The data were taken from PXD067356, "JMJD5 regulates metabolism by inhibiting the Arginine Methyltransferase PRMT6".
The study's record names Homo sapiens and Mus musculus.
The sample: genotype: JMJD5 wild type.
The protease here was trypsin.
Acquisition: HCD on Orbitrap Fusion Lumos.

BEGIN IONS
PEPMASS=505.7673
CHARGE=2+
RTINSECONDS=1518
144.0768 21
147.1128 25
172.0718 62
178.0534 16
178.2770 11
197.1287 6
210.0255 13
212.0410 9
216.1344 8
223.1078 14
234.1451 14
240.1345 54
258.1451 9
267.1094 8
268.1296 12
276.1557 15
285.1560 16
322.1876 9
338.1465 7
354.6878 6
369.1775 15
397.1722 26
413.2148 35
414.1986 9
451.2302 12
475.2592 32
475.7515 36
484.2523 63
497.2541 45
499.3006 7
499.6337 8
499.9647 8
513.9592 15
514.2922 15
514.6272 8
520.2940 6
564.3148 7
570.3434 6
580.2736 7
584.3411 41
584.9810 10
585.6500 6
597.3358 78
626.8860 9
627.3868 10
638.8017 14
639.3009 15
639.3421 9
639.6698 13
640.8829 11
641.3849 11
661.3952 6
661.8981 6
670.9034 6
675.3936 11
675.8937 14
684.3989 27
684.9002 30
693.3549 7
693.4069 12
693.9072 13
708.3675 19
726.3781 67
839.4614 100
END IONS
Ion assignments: 147.11 = y1; 276.16 = y2; 413.21 = y3; 484.25 = y4; 597.34 = y5; 726.38 = y6; 839.46 = y7; 172.07 = b1; 285.16 = b2; 414.20 = b3; 258.15 = y2-H2O; 708.37 = y6-H2O; 354.69 = y6-H2O^2; 268.13 = b2-NH3; 397.17 = b3-NH3; 144.08 = a1; 497.25 = prec-NH3^2; 267.11 = HE internal; 322.19 = IAH internal; 338.15 = AHE internal; 451.23 = EIAH internal
Call: (carb)-QLEIAHEK
Certainty: 85%
Calculated monoisotopic mass: 1009.5193 Da
Mass error: +0.8 ppm
Explained intensity: 52%
Bonds covered: 7 of 7
Precursor neutral mass: 1009.520 Da